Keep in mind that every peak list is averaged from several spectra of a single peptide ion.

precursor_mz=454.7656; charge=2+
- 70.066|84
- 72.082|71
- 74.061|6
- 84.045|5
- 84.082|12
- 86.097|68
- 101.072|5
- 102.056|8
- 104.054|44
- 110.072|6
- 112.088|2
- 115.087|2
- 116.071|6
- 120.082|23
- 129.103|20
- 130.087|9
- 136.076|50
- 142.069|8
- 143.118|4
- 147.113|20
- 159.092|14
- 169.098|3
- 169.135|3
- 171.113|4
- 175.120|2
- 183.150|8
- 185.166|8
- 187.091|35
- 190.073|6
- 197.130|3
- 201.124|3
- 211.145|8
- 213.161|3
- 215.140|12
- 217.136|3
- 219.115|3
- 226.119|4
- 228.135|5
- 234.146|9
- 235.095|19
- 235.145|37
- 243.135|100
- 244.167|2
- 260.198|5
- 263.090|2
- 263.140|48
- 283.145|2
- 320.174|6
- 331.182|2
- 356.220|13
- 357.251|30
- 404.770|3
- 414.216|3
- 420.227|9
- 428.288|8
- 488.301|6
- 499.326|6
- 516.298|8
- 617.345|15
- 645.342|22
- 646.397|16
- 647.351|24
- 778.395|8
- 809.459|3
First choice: VYFAAPLK (confident, 99%)
Modifications: none | Chemical formula: C46H69N9O10 | Theoretical neutral mass: 907.5167 Da | Share of listed intensity explained: 54% | Cleavages seen: 7 of 7 | Order taken from the database: none
Ion assignments: 147.113 -> y1; 260.198 -> y2; 357.251 -> y3; 428.288 -> y4; 499.326 -> y5; 646.397 -> y6; 809.459 -> y7; 263.140 -> b2; 129.103 -> y1-H2O; 130.087 -> y1-NH3; 235.145 -> a2; 169.098 -> internal-AP; 183.150 -> internal-PL-CO; 211.145 -> internal-PL; 219.115 -> internal-FA; 70.066 -> imm(P); 72.082 -> imm(V); 84.082 -> imm(K-NH3); 86.097 -> imm(L/I); 120.082 -> imm(F); 136.076 -> imm(Y)

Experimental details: Sample origin: Escherichia coli. Which fragmentation method? HCD.